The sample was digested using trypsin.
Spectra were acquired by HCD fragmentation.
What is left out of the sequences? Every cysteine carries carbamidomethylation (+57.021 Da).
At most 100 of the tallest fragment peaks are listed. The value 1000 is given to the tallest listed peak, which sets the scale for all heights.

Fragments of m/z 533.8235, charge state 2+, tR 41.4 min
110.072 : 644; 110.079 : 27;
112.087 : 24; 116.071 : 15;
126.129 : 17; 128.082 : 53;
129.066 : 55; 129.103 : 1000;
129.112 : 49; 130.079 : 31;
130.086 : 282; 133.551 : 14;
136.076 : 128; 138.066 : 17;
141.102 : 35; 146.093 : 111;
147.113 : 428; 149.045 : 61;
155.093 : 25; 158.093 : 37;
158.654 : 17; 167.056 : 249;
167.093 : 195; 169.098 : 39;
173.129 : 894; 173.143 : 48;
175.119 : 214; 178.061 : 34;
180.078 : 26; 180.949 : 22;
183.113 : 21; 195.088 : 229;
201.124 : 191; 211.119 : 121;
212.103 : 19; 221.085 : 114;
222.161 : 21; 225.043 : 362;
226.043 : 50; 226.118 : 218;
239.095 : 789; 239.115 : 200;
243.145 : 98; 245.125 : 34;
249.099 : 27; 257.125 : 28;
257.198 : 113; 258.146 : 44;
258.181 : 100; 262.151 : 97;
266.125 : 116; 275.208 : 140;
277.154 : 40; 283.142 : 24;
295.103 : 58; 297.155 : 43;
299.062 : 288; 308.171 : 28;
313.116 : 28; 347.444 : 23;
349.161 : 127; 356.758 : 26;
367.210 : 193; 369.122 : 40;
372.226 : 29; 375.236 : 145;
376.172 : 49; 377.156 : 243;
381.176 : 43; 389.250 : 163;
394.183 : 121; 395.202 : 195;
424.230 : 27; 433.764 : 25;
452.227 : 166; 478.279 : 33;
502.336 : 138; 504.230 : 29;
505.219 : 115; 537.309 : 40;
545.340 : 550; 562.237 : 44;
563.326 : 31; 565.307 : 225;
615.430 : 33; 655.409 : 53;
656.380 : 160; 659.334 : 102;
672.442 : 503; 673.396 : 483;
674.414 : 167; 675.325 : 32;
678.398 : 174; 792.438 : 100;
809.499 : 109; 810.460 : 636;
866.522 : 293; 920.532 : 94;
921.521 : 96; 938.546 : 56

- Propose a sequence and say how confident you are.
  SLGHGLINKK - very high, 99%

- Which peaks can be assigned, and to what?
  110.072 is imm H, 129.103 is y1-H2O, 130.086 is y1-NH3, 147.113 is y1, 173.129 is a2, 183.113 is b2-H2O, 201.124 is b2, 257.198 is y2-H2O, 258.146 is b3, 258.181 is y2-NH3, 275.208 is y2, 308.171 is internal-LGH, 367.210 is a4, 372.226 is y3-NH3, 389.250 is y3, 395.202 is b4, 424.230 is a5, 433.764 is y8 2+, 452.227 is b5, 502.336 is y4, 565.307 is b6, 655.409 is y6-NH3, 672.442 is y6, 678.398 is b7, 792.438 is b8, 809.499 is y7, 866.522 is y8, 920.532 is b9

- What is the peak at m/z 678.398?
  The annotation at m/z 678.398 is b7, which stands for the first 7 residues (SLGHGLI), charge 1+.

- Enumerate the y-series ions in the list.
  y1, y2, y3, y4, y6, y7 and y8.